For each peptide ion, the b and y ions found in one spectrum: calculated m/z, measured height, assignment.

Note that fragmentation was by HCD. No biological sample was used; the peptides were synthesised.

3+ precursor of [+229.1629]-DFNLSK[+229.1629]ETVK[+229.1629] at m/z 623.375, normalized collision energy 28
- mz[345.197]=85 = b(1)
- mz[376.276]=86 = y(1)
- mz[475.344]=30 = y(2)
- mz[492.266]=26 = b(2)
- mz[531.850]=19 = y(5) 2+
- mz[575.366]=38 = y(6) 2+
- mz[576.392]=51 = y(3)
- mz[582.345]=37 = b(6) 2+
- mz[606.308]=44 = b(3)
- mz[631.908]=31 = y(7) 2+
- mz[646.866]=67 = b(7) 2+
- mz[688.929]=34 = y(8) 2+
- mz[697.390]=42 = b(8) 2+
- mz[705.434]=38 = y(4)
- mz[719.393]=33 = b(4)
- mz[746.924]=52 = b(9) 2+
- mz[762.464]=100 = y(9) 2+
- mz[806.425]=19 = b(5)
- mz[1149.724]=13 = y(6)

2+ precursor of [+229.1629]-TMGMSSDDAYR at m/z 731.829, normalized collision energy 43
- mz[175.119]=82 = y(1)
- mz[331.218]=37 = b(1)
- mz[338.182]=11 = y(2)
- mz[409.219]=100 = y(3)
- mz[462.258]=17 = b(2)
- mz[519.280]=34 = b(3)
- mz[524.246]=43 = y(4)
- mz[639.273]=3 = y(5)
- mz[650.320]=22 = b(4)
- mz[726.305]=3 = y(6)
- mz[737.352]=11 = b(5)
- mz[813.337]=4 = y(7)
- mz[824.384]=3 = b(6)
- mz[939.411]=11 = b(7)
- mz[944.378]=1 = y(8)
- mz[1001.399]=7 = y(9)
- mz[1054.438]=26 = b(8)
- mz[1125.475]=4 = b(9)
- mz[1132.440]=4 = y(10)

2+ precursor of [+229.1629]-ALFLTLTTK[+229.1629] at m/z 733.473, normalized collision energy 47
- mz[301.207]=100 = b(1)
- mz[376.276]=23 = y(1)
- mz[414.291]=74 = b(2)
- mz[477.323]=16 = y(2)
- mz[561.360]=50 = b(3)
- mz[578.371]=14 = y(3)
- mz[674.444]=20 = b(4)
- mz[691.455]=8 = y(4)
- mz[775.492]=12 = b(5)
- mz[792.503]=7 = y(5)
- mz[888.576]=2 = b(6)
- mz[905.587]=2 = y(6)
- mz[1052.655]=1 = y(7)

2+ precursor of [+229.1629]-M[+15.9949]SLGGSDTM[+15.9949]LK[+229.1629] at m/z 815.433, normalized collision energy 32
- mz[376.276]=100 = y(1)
- mz[377.206]=58 = b(1)
- mz[464.238]=26 = b(2)
- mz[489.360]=44 = y(2)
- mz[577.322]=53 = b(3)
- mz[634.343]=24 = b(4)
- mz[636.395]=11 = y(3)
- mz[691.365]=12 = b(5)
- mz[737.443]=89 = y(4)
- mz[778.397]=11 = b(6)
- mz[852.470]=10 = y(5)
- mz[893.424]=67 = b(7)
- mz[939.502]=14 = y(6)
- mz[994.471]=11 = b(8)
- mz[996.523]=12 = y(7)
- mz[1053.545]=54 = y(8)
- mz[1141.507]=14 = b(9)
- mz[1166.629]=29 = y(9)
- mz[1253.661]=44 = y(10)

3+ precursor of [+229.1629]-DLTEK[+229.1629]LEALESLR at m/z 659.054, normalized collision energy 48
- mz[175.119]=100 = y(1)
- mz[288.203]=10 = y(2)
- mz[345.197]=90 = b(1)
- mz[375.235]=45 = y(3)
- mz[458.281]=26 = b(2)
- mz[504.278]=9 = y(4)
- mz[523.318]=37 = b(5) 2+
- mz[559.329]=17 = b(3)
- mz[579.860]=21 = b(6) 2+
- mz[617.362]=8 = y(5)
- mz[644.382]=64 = b(7) 2+
- mz[679.900]=34 = b(8) 2+
- mz[688.399]=44 = y(6)
- mz[736.442]=9 = b(9) 2+
- mz[759.440]=3 = y(11) 2+
- mz[800.964]=5 = b(10) 2+
- mz[815.982]=4 = y(12) 2+
- mz[817.441]=11 = y(7)
- mz[844.480]=2 = b(11) 2+
- mz[901.022]=2 = b(12) 2+
- mz[930.525]=10 = y(8)
- mz[1287.783]=2 = y(9)

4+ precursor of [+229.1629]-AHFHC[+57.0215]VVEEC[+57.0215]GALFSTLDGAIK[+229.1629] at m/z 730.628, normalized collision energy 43
- mz[301.207]=6 = b(1)
- mz[327.836]=1 = b(6) 3+
- mz[361.700]=22 = b(4) 2+
- mz[376.276]=100 = y(1)
- mz[403.873]=2 = b(8) 3+
- mz[438.266]=17 = b(2)
- mz[441.716]=71 = b(5) 2+
- mz[446.887]=2 = b(9) 3+
- mz[489.360]=58 = y(2)
- mz[491.250]=70 = b(6) 2+
- mz[540.784]=60 = b(7) 2+
- mz[560.397]=14 = y(3)
- mz[585.335]=21 = b(3)
- mz[605.305]=52 = b(8) 2+
- mz[617.418]=50 = y(4)
- mz[669.827]=40 = b(9) 2+
- mz[692.327]=1 = b(16) 3+
- mz[722.394]=19 = b(4)
- mz[732.445]=37 = y(5)
- mz[749.842]=12 = b(10) 2+
- mz[778.353]=42 = b(11) 2+
- mz[813.871]=27 = b(12) 2+
- mz[845.529]=6 = y(6)
- mz[870.413]=3 = b(13) 2+
- mz[882.424]=8 = b(5)
- mz[946.577]=2 = y(7)
- mz[981.493]=11 = b(6)
- mz[1033.609]=2 = y(8)
- mz[1080.561]=9 = b(7)
- mz[1209.604]=4 = b(8)
- mz[1338.646]=3 = b(9)

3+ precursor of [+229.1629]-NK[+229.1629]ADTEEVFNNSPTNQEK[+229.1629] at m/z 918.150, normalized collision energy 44
- mz[344.213]=16 = b(1)
- mz[351.239]=8 = b(2) 2+
- mz[376.276]=96 = y(1)
- mz[386.758]=5 = b(3) 2+
- mz[444.271]=100 = b(4) 2+
- mz[494.795]=14 = b(5) 2+
- mz[505.318]=29 = y(2)
- mz[559.316]=59 = b(6) 2+
- mz[623.838]=90 = b(7) 2+
- mz[633.377]=15 = y(3)
- mz[673.372]=14 = b(8) 2+
- mz[701.471]=12 = b(2)
- mz[747.420]=17 = y(4)
- mz[772.508]=5 = b(3)
- mz[848.468]=11 = y(5)
- mz[887.535]=32 = b(4)
- mz[945.520]=25 = y(6)
- mz[988.583]=8 = b(5)
- mz[1032.552]=4 = y(7)
- mz[1117.625]=22 = b(6)
- mz[1246.668]=18 = b(7)

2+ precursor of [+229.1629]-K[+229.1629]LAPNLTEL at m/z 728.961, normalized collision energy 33
- mz[132.102]=1 = y(1)
- mz[261.145]=3 = y(2)
- mz[362.192]=5 = y(3)
- mz[434.805]=4 = b(4) 2+
- mz[475.276]=1 = y(4)
- mz[491.826]=63 = b(5) 2+
- mz[548.368]=86 = b(6) 2+
- mz[587.428]=10 = b(1)
- mz[598.892]=100 = b(7) 2+
- mz[663.413]=98 = b(8) 2+
- mz[686.372]=11 = y(6)
- mz[700.512]=9 = b(2)
- mz[757.409]=2 = y(7)
- mz[771.549]=26 = b(3)
- mz[982.645]=6 = b(5)
- mz[1095.729]=6 = b(6)
- mz[1196.777]=3 = b(7)

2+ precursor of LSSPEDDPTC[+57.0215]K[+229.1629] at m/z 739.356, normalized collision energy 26
- mz[376.276]=6 = y(1)
- mz[514.251]=2 = b(5)
- mz[536.306]=4 = y(2)
- mz[595.782]=100 = y(8) 2+
- mz[629.278]=3 = b(6)
- mz[637.354]=4 = y(3)
- mz[639.298]=48 = y(9) 2+
- mz[682.814]=5 = y(10) 2+
- mz[734.407]=50 = y(4)
- mz[744.305]=7 = b(7)
- mz[849.434]=13 = y(5)
- mz[942.405]=1 = b(9)
- mz[964.461]=11 = y(6)
- mz[1093.503]=3 = y(7)
- mz[1190.556]=8 = y(8)

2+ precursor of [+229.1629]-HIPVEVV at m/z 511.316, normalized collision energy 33
- mz[118.086]=8 = y(1)
- mz[217.155]=19 = y(2)
- mz[338.721]=36 = b(4) 2+
- mz[346.197]=1 = y(3)
- mz[367.229]=28 = b(1)
- mz[403.242]=82 = b(5) 2+
- mz[452.776]=5 = b(6) 2+
- mz[480.313]=100 = b(2)
- mz[542.318]=2 = y(5)
- mz[577.366]=2 = b(3)
- mz[676.434]=13 = b(4)
- mz[805.477]=38 = b(5)
- mz[904.545]=2 = b(6)